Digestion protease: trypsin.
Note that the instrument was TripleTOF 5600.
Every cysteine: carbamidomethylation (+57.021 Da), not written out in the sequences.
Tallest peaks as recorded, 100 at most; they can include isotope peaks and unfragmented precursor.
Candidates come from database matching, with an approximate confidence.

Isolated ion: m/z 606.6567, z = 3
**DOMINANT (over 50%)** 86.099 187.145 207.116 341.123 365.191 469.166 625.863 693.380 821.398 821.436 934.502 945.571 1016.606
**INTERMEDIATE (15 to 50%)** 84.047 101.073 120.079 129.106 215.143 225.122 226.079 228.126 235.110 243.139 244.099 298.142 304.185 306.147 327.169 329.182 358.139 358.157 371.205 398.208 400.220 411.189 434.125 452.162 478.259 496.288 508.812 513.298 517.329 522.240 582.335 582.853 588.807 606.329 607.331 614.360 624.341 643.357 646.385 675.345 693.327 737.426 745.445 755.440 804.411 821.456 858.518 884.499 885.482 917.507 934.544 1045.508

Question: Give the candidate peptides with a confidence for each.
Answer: [Gln->pyro-Glu]-QNDQVSFASLVEELKK, very likely, 90%

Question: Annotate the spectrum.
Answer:
517.329 → y4
646.385 → y5
745.445 → y6
858.518 → y7
945.571 → y8
1016.606 → y9
508.812 → y9++
582.335 → y10++
625.863 → y11++
226.079 → b2
469.166 → b4
306.147 → SFA internal
86.099 → imm. L/I
120.079 → imm. F

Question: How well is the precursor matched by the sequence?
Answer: m/z (calc) = 606.6475; error = +15.2 ppm.

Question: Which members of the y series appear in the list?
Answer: y4, y5, y6, y7, y8, y9, y10 and y11.